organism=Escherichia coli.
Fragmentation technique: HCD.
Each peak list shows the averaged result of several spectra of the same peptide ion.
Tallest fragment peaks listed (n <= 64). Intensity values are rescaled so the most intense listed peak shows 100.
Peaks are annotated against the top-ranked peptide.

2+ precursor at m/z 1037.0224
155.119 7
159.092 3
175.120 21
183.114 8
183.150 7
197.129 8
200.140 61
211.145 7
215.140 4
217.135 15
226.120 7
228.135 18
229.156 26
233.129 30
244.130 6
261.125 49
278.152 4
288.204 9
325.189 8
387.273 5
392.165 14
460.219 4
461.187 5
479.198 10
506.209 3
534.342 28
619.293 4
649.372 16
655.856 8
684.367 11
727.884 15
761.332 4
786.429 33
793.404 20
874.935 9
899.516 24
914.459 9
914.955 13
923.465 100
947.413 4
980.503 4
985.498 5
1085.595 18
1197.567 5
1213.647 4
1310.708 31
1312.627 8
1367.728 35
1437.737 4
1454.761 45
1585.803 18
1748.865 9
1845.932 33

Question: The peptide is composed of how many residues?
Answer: 17 amino acid residues.

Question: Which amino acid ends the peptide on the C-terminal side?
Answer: Arginine, symbol R.

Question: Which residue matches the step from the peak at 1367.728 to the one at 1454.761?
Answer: Subtraction gives 87.033, which matches the residue mass of serine (S) (87.032).

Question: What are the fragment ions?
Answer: y(1) (175.120) | y(2) (288.204) | y(3) (387.273) | y(4) (534.342) | y(5) (649.372) | y(6) (786.429) | y(7) (899.516) | y(8) (1085.595) | y(9) (1213.647) | y(10) (1310.708) | y(10)^2 (655.856) | y(11) (1367.728) | y(11)^2 (684.367) | y(12) (1454.761) | y(12)^2 (727.884) | y(13) (1585.803) | y(13)^2 (793.404) | y(14) (1748.865) | y(14)^2 (874.935) | y(15) (1845.932) | y(15)^2 (923.465) | b(2) (228.135) | b(3) (325.189) | b(5) (619.293) | y(12)-NH3 (1437.737) | y(15)-H2O^2 (914.459) | y(15)-NH3^2 (914.955) | a(2) (200.140) | internal IP-CO (183.150) | internal IP (211.145) | internal PQ (226.120) | internal PY-CO (233.129) | internal PY (261.125) | internal PYM (392.165) | internal PYMS (479.198) | imm W (159.092)

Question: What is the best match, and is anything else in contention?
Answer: NIPYMSGPQWLHDFVLR (very strong, 99%)

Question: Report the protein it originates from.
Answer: UDP-N-acetylmuramate--L-alanyl-gamma-D-glutamyl-meso-2,6-diaminoheptandioate ligase (mpl, P37773), residues 85 to 101.